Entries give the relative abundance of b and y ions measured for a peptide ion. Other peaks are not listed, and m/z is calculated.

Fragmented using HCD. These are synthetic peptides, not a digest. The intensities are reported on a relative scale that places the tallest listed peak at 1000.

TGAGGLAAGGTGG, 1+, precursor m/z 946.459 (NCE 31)
- 234.108 (rel. 200) y3
- 287.135 (rel. 422) b4
- 344.156 (rel. 333) b5
- 348.151 (rel. 378) y5
- 419.188 (rel. 889) y6
- 457.241 (rel. 511) b6
- 490.226 (rel. 1000) y7
- 528.278 (rel. 844) b7
- 599.315 (rel. 711) b8
- 656.336 (rel. 289) b9
- 717.353 (rel. 311) y10
- 871.427 (rel. 200) b12

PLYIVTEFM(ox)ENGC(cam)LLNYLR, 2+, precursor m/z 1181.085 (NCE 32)
- 175.119 (rel. 90) y1
- 211.144 (rel. 640) b2
- 288.203 (rel. 70) y2
- 374.207 (rel. 1000) b3
- 451.266 (rel. 80) y3
- 487.292 (rel. 420) b4
- 565.309 (rel. 150) y4
- 586.360 (rel. 130) b5
- 678.393 (rel. 80) y5
- 687.408 (rel. 30) b6
- 791.477 (rel. 60) y6
- 816.450 (rel. 40) b7
- 951.508 (rel. 40) y7
- 963.519 (rel. 30) b8
- 1008.530 (rel. 140) y8
- 1122.572 (rel. 150) y9
- 1251.615 (rel. 160) y10
- 1398.650 (rel. 90) y11
- 1545.719 (rel. 130) y12
- 1674.761 (rel. 60) y13
- 1775.809 (rel. 130) y14
- 1874.878 (rel. 50) y15

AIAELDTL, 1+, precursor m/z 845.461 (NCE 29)
- 185.128 (rel. 120) b2
- 233.150 (rel. 100) y2
- 256.166 (rel. 210) b3
- 348.177 (rel. 50) y3
- 385.208 (rel. 1000) b4
- 461.261 (rel. 140) y4
- 498.292 (rel. 480) b5
- 590.303 (rel. 140) y5
- 613.319 (rel. 450) b6
- 661.340 (rel. 160) y6
- 714.367 (rel. 510) b7

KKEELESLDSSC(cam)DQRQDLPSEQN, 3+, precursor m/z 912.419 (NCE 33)
- 129.102 (rel. 320) b2^2+
- 133.061 (rel. 530) y1
- 257.197 (rel. 180) b2
- 258.145 (rel. 30) b4^2+
- 261.119 (rel. 440) y2
- 386.240 (rel. 120) b3
- 390.162 (rel. 70) y3
- 477.194 (rel. 30) y4
- 515.282 (rel. 90) b4
- 536.780 (rel. 60) b9^2+
- 574.247 (rel. 1000) y5
- 580.296 (rel. 30) b10^2+
- 628.366 (rel. 170) b5
- 687.331 (rel. 80) y6
- 703.827 (rel. 20) b12^2+
- 757.409 (rel. 190) b6
- 761.341 (rel. 20) b13^2+
- 844.441 (rel. 70) b7
- 903.420 (rel. 120) b15^2+
- 957.525 (rel. 120) b8
- 967.450 (rel. 60) b16^2+
- 1024.963 (rel. 850) b17^2+
- 1072.552 (rel. 260) b9
- 1081.505 (rel. 880) b18^2+
- 1086.517 (rel. 30) y9
- 1130.031 (rel. 40) b19^2+
- 1159.584 (rel. 30) b10
- 1173.547 (rel. 70) b20^2+
- 1238.069 (rel. 120) b21^2+

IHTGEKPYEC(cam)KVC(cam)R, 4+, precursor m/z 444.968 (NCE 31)
- 175.119 (rel. 80) y1
- 217.613 (rel. 40) y3^2+
- 251.150 (rel. 510) b2
- 281.660 (rel. 40) y4^2+
- 335.150 (rel. 290) y2
- 352.198 (rel. 60) b3
- 361.675 (rel. 260) y5^2+
- 371.172 (rel. 430) y8^3+
- 409.219 (rel. 20) b4
- 413.871 (rel. 30) y9^3+
- 426.197 (rel. 90) y6^2+
- 434.218 (rel. 440) y3
- 475.892 (rel. 120) y11^3+
- 507.728 (rel. 350) y7^2+
- 509.575 (rel. 510) y12^3+
- 528.261 (rel. 20) b9^2+
- 538.262 (rel. 90) b5
- 555.261 (rel. 270) y13^3+
- 556.255 (rel. 1000) y8^2+
- 562.313 (rel. 130) y4
- 620.302 (rel. 120) y9^2+
- 666.357 (rel. 20) b6
- 684.824 (rel. 30) y10^2+
- 713.334 (rel. 130) y11^2+
- 722.344 (rel. 180) y5
- 763.858 (rel. 50) y12^2+
- 851.386 (rel. 150) y6
- 1014.450 (rel. 70) y7
- 1111.502 (rel. 90) y8

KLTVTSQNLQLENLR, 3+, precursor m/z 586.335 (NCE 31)
- 175.119 (rel. 100) y1
- 242.186 (rel. 50) b2
- 288.203 (rel. 50) y2
- 322.690 (rel. 50) y5^2+
- 343.234 (rel. 60) b3
- 379.724 (rel. 20) b7^2+
- 386.719 (rel. 20) y6^2+
- 402.246 (rel. 200) y3
- 436.745 (rel. 150) b8^2+
- 442.302 (rel. 170) b4
- 493.287 (rel. 120) b9^2+
- 531.289 (rel. 530) y4
- 543.350 (rel. 130) b5
- 557.317 (rel. 20) b10^2+
- 613.859 (rel. 10) b11^2+
- 630.382 (rel. 80) b6
- 644.373 (rel. 1000) y5
- 758.441 (rel. 200) b7
- 772.431 (rel. 720) y6
- 872.484 (rel. 420) b8
- 885.515 (rel. 110) y7
- 985.568 (rel. 90) b9
- 999.558 (rel. 60) y8
- 1113.626 (rel. 40) b10

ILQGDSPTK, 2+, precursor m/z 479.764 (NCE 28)
- 147.113 (rel. 50) y1
- 227.175 (rel. 640) b2
- 248.160 (rel. 40) y2
- 345.213 (rel. 290) y3
- 355.234 (rel. 100) b3
- 366.680 (rel. 200) y7^2+
- 423.222 (rel. 260) y8^2+
- 432.245 (rel. 270) y4
- 547.272 (rel. 50) y5
- 604.294 (rel. 690) y6
- 732.352 (rel. 1000) y7
- 845.436 (rel. 300) y8

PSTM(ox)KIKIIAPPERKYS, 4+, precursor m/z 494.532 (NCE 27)
- 106.050 (rel. 114) y1
- 185.092 (rel. 136) b2
- 269.113 (rel. 68) y2
- 277.158 (rel. 114) y4^2+
- 337.681 (rel. 68) b6^2+
- 367.223 (rel. 23) b10^3+
- 390.206 (rel. 23) y6^2+
- 399.574 (rel. 136) b11^3+
- 401.728 (rel. 205) b7^2+
- 433.175 (rel. 23) b4
- 434.591 (rel. 91) y11^3+
- 438.732 (rel. 932) y7^2+
- 458.270 (rel. 182) b8^2+
- 472.285 (rel. 91) y12^3+
- 474.251 (rel. 250) y8^2+
- 514.812 (rel. 91) b9^2+
- 530.793 (rel. 273) y9^2+
- 550.331 (rel. 500) b10^2+
- 553.309 (rel. 45) y4
- 561.270 (rel. 114) b5
- 563.996 (rel. 91) y14^3+
- 569.671 (rel. 91) b15^3+
- 587.335 (rel. 341) y10^2+
- 597.678 (rel. 409) y15^3+
- 624.026 (rel. 136) b16^3+
- 626.689 (rel. 1000) y16^3+
- 651.382 (rel. 182) y11^2+
- 674.354 (rel. 91) b6
- 682.352 (rel. 68) y5
- 707.924 (rel. 45) y12^2+
- 711.905 (rel. 23) b13^2+
- 771.972 (rel. 23) y13^2+
- 779.405 (rel. 341) y6
- 876.457 (rel. 273) y7
- 947.495 (rel. 91) y8
- 1060.579 (rel. 23) y9

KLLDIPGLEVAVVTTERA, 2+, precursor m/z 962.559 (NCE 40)
- 242.186 (rel. 190) b2
- 246.156 (rel. 200) y2
- 355.270 (rel. 300) b3
- 375.199 (rel. 50) y3
- 470.297 (rel. 350) b4
- 476.246 (rel. 80) y4
- 577.294 (rel. 80) y5
- 583.381 (rel. 130) b5
- 676.362 (rel. 80) y6
- 775.431 (rel. 70) y7
- 846.468 (rel. 140) y8
- 945.536 (rel. 170) y9
- 1074.579 (rel. 110) y10
- 1244.684 (rel. 140) y12
- 1341.737 (rel. 1000) y13
- 1454.821 (rel. 60) y14

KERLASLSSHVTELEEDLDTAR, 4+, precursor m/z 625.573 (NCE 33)
- 175.119 (rel. 1000) y1
- 246.156 (rel. 150) y2
- 258.145 (rel. 38) b2
- 343.203 (rel. 25) b6^2+
- 347.204 (rel. 662) y3
- 370.540 (rel. 38) b10^3+
- 403.563 (rel. 25) b11^3+
- 414.246 (rel. 25) b3
- 437.246 (rel. 50) b12^3+
- 443.261 (rel. 25) b8^2+
- 462.231 (rel. 788) y4
- 480.260 (rel. 75) b13^3+
- 486.777 (rel. 38) b9^2+
- 555.307 (rel. 375) b10^2+
- 575.315 (rel. 350) y5
- 604.841 (rel. 188) b11^2+
- 655.365 (rel. 125) b12^2+
- 690.342 (rel. 338) y6
- 719.886 (rel. 200) b13^2+
- 776.428 (rel. 88) b14^2+
- 819.384 (rel. 213) y7
- 948.427 (rel. 75) y8
- 972.547 (rel. 38) b9

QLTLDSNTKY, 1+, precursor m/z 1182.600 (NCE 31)
- 242.150 (rel. 480) b2
- 310.176 (rel. 510) y2
- 343.198 (rel. 360) b3
- 411.224 (rel. 190) y3
- 456.282 (rel. 70) b4
- 525.267 (rel. 300) y4
- 571.309 (rel. 200) b5
- 612.299 (rel. 1000) y5
- 658.341 (rel. 140) b6
- 727.326 (rel. 610) y6
- 772.384 (rel. 100) b7
- 840.410 (rel. 280) y7
- 873.431 (rel. 130) b8
- 941.457 (rel. 420) y8
- 1001.526 (rel. 100) b9

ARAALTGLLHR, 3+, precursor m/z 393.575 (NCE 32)
- 156.593 (rel. 70) y2^2+
- 175.119 (rel. 800) y1
- 213.135 (rel. 90) y3^2+
- 269.677 (rel. 140) y4^2+
- 292.679 (rel. 40) b6^2+
- 298.187 (rel. 150) y5^2+
- 299.183 (rel. 80) b3
- 312.178 (rel. 620) y2
- 348.711 (rel. 40) y6^2+
- 370.220 (rel. 600) b4
- 425.262 (rel. 1000) y3
- 483.304 (rel. 620) b5
- 538.346 (rel. 240) y4
- 584.352 (rel. 70) b6
- 595.367 (rel. 730) y5
- 641.373 (rel. 640) b7
- 696.415 (rel. 220) y6
- 754.457 (rel. 140) b8